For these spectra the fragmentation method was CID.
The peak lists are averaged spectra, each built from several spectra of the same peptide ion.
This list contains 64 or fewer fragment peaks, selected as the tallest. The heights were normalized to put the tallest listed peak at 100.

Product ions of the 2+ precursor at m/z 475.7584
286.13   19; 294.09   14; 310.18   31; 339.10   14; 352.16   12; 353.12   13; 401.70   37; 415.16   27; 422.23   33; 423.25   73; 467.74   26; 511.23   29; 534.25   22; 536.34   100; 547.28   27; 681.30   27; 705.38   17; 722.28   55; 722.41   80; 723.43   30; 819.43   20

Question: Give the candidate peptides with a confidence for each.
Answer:
1. NNWILYK 0.99

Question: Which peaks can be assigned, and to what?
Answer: 423.25: y3, 511.23: b4-NH3, 536.34: y4, 705.38: y5-NH3, 722.41: y5, 723.43: y5 isotope, 819.43: y6-NH3

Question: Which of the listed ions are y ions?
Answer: y3, y4 and y5.

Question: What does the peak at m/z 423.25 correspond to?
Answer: m/z 423.25 is labelled y3, which refers to the last 3 residues (LYK), charge 1+.

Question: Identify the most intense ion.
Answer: The ion at m/z 536.34 is y4, corresponding to the last 4 residues (ILYK), charge 1+.